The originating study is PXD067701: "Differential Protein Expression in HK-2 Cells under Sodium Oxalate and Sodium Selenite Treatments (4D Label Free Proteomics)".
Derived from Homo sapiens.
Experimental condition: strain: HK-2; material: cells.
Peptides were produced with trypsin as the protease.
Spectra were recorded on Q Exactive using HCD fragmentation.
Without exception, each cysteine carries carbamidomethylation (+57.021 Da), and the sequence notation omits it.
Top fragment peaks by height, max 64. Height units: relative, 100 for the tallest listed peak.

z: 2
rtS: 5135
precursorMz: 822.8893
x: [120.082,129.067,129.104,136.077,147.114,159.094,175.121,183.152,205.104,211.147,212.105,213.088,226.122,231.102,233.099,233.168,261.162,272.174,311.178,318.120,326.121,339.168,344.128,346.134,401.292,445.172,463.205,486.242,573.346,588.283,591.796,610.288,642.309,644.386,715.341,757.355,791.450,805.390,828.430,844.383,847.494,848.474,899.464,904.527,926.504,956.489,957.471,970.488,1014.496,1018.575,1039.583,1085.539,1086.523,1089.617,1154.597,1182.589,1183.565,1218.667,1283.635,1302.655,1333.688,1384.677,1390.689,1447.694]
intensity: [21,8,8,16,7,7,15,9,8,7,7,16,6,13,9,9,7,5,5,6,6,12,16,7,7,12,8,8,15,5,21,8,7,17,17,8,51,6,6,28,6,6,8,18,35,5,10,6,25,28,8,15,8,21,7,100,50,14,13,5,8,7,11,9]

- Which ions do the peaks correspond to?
  1182.589 = y10; 844.383 = y6; 1014.496 = y8; 120.082 = immonium F; 591.796 = y10(2+); 213.088 = b2-H2O; 344.128 = b3-H2O; 1085.539 = y9; 175.121 = y1; 231.102 = b2; 1283.635 = y11; 445.172 = b4-H2O; 957.471 = y7; 463.205 = y3; 610.288 = y4; 757.355 = y5; 642.309 = y11(2+); 226.122 = PAG internal; 318.120 = y2-NH3

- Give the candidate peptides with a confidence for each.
  ETMTPAGLSFFQCR, probability 0.99

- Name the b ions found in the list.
  b2.

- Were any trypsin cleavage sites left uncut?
  Missed sites: 0.